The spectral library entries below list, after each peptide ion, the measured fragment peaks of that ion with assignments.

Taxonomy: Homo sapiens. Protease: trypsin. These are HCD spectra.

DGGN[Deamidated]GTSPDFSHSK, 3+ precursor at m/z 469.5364
110.072 34 Imm-H
120.082 9 Imm-F
127.051 18
129.103 16 y1-H2O
130.087 9 y1-NH3
145.062 38 a2
147.114 10 y1
159.077 6 int GT
171.077 6
173.057 54 b2
180.078 10
184.073 7
185.057 7
185.093 7 int SP
208.073 11
212.068 9 b3-H2O
213.089 14 int PD
225.100 8 int SH
228.099 15
230.079 23 b3
234.146 14 y2
256.096 7
285.121 6
313.117 5
325.116 6
327.096 6 b4-H2O
343.126 6
345.108 10 b4
364.943 9
366.938 21
371.206 11 y3
400.144 7
400.195 11 y7-H2O++
409.198 86 y7++
420.189 6
424.926 29
443.709 11 y8-H2O++
452.714 35 y8++
453.980 19
454.985 20
458.241 21 y4
461.252 14
464.218 8
465.963 11
478.987 9
479.981 23
480.967 11
485.166 9 b6-H2O
522.746 10 y10-H2O++
531.749 12 y10++
534.744 6
549.616 6
572.200 6 b7-H2O
580.264 7 y11-H2O++
584.252 7 int PDFSH
589.269 8 y11++
605.309 37 y5
609.268 6
617.775 6 y12++
702.320 7 y6-H2O
720.335 34 y6
799.378 9 y7-H2O
817.388 100 y7
904.420 31 y8
Assignment confidence: 99%

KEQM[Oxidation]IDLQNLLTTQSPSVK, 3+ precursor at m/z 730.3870
101.071 38 Imm-Q
102.055 18 Imm-E
110.071 46
115.087 9
120.081 68
129.102 91 y1-H2O
130.087 41 y1-NH3
136.075 100
141.102 21
147.112 69 y1
155.082 10
159.091 10
167.081 12
169.097 22
171.076 9
173.128 11
175.119 55
183.112 24
185.091 39 b3-NH3++
185.164 9
187.107 11
197.092 23
197.128 11
199.181 10
200.139 35
201.123 38
215.138 12
217.081 12
226.082 11
228.134 64
243.110 14
246.181 11 y2
248.160 10
266.149 12
288.118 9
312.118 26
327.167 9
339.164 10
356.192 10 int LQN
357.175 9 int DLQ
368.193 11 b3-H2O
381.176 11 b6++
430.264 82 y4
517.299 53 y5
558.771 11 b9++
560.266 23
563.300 11
645.352 26 y6
646.321 24 b5
697.352 12 b6-CH4SO
746.408 41 y7
761.347 58 b6
788.402 21
807.422 54
847.447 90 y8
874.426 28 b7
878.442 10
960.534 45 y9
975.509 46
1002.491 12 b8
1050.479 10
1099.518 9 b9-NH3
1116.554 26 b9
1117.539 9
Assignment confidence: 99%

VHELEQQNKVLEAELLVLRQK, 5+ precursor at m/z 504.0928
110.072 5 Imm-H
120.081 16
129.103 13 y1-H2O
130.050 5
136.076 5
143.118 12
149.045 23
150.045 5
166.061 5
167.055 33
168.055 5
175.119 6
185.165 7
187.144 85
197.128 5
201.088 12
215.139 40
220.108 4
226.117 9
226.138 5
237.135 28 b2
239.095 15
243.134 13
281.051 7
299.062 80
301.059 21
314.171 7 int LEA
344.182 12
344.976 6
345.977 15
346.973 5
359.029 16
360.029 18
366.177 34 b3
378.758 16 y6++
415.036 17
416.036 50
417.033 17
423.145 11
431.269 6 y3
435.299 18 y7++
479.261 18 b4
490.812 4 y8-H2O++
515.331 6
535.341 16 y9++
544.356 41 y4
545.271 4 b9-NH3++
551.673 4 y14+++
552.191 18
577.291 6
599.860 11 y10++
603.319 12 b10++
608.307 18 b5
626.408 4
643.426 45 y5
656.404 5 y11++
665.274 44
736.365 6 b6
756.510 29 y6
776.308 6
794.316 100
869.587 6 y7
870.592 7 y7 M+1
1331.172 4
Assignment confidence: 99%